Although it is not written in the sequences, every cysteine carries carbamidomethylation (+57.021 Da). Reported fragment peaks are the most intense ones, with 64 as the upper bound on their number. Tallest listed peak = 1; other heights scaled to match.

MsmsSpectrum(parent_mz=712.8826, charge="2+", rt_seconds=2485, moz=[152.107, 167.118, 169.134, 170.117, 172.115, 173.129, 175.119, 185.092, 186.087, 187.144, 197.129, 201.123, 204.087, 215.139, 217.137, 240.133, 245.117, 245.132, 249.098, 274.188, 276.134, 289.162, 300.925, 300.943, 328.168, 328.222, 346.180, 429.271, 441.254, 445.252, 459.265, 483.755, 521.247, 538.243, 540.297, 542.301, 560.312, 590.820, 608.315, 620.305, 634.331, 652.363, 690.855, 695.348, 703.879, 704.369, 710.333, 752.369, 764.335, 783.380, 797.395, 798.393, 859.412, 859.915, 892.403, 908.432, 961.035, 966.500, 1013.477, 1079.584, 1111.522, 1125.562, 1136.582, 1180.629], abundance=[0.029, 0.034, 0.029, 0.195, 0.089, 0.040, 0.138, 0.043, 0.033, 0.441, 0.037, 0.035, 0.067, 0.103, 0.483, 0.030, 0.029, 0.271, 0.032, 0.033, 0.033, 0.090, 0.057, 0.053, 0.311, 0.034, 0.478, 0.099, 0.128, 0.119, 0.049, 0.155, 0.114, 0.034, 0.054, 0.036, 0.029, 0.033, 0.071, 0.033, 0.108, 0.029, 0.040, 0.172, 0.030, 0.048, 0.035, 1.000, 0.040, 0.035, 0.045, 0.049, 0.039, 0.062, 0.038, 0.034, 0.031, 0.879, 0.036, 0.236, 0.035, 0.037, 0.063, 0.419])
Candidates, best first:
* MITIK[hydroxyisobutyryl]GSYVGNR | 0.90
PTMs: hydroxyisobutyrylation on K5
Theoretical neutral mass: 1423.7493 Da
Mass error: +0.9 ppm
Cleavages seen: 10 of 11
Measured neutral mass: 1423.751 Da
Residues the ladder does not order: M1-I2
Fragment matches: y_1 175.12, int(IT-CO) 187.14, int(IT-H2O) 197.13, int(IT) 215.14, a_2 217.14, b_2 245.13, y_2 289.16, b_3-H2O 328.17, int(IK[hydroxyisobutyryl]) 328.22, b_3 346.18, int(TIK[hydroxyisobutyryl]) 429.27, b_4-H2O 441.25, y_4 445.25, b_4 459.27, y_8²⁺ 483.76, b_9²⁺ 540.30, y_10²⁺ 590.82, y_5 608.32, y_6 695.35, p-H2O²⁺ 703.88, p-NH3²⁺ 704.37, y_7 752.37, y_8 966.50, b_9 1079.58, y_10 1180.63

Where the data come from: Conditions of this sample: organism: Botrytis cinerea; strain: B05.10; material: mycelium; genotype: wild type; medium: YEPD; extract: anti-lactyllysine enriched tryptic peptides. For digestion, trypsin was used. Setup: Q Exactive HF, HCD.